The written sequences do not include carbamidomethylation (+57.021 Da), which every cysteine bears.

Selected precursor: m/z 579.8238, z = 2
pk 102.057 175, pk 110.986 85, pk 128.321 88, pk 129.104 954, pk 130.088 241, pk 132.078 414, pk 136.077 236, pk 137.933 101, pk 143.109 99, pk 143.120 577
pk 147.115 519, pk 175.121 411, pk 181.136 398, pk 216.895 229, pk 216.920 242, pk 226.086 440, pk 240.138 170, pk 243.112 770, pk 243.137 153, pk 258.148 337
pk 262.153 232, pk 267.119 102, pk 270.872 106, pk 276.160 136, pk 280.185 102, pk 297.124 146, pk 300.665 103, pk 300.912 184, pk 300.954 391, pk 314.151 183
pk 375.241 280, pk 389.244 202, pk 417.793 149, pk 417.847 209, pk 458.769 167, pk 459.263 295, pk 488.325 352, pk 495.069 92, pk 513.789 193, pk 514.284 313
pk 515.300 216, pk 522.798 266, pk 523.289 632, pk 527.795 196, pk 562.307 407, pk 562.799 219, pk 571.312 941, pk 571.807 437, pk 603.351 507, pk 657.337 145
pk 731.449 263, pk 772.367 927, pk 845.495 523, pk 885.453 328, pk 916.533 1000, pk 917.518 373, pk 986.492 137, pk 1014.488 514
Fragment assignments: y1 +R at 175.121 | y2 +S at 262.153 | y3 +I at 375.241 | y4 +I at 488.325 | y5 +D at 603.351 | y6 +K at 731.449 | y7 +N at 845.495 | y8 +A at 916.533 | y8²⁺ at 458.769 | y9²⁺ +Q at 522.798 | b2 +NQ at 243.112 | b3 +A at 314.151 | y9-H2O²⁺ at 513.789 | y9-NH3²⁺ at 514.284 | b2-NH3 at 226.086 | b3-NH3 at 297.124 | p-NH3²⁺ at 571.312
Assignment: NQANKDIISR [99%]
Matched intensity: 38%
Bonds covered: 9 of 9
Protein: Transglutaminase family protein (RAK27_00225, A0AAW9JTR6)
Position in protein: 466-475
Species: Carnobacterium maltaromaticum
Measured neutral mass: 1157.633 Da
Residues whose order the peaks leave open: none
Another precursor seems to contribute: DRTVQGDIEK [z=2] - y1 at 147.115 | y2 at 276.160 | y3 at 389.244 | b6 at 657.337 | b7 at 772.367 | b8 at 885.453

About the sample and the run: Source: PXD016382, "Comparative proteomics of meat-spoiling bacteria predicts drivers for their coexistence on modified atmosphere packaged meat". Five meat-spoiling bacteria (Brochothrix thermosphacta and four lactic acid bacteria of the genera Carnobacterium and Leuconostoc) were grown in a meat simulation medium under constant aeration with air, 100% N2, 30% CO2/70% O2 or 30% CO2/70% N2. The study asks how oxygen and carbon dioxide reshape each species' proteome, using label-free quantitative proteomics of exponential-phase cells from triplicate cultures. The sample: material: bacterial cells; medium: meat simulation medium; time: exponential growth phase. The digestion used trypsin. MS/MS on Q Exactive HF-X, fragmentation by HCD.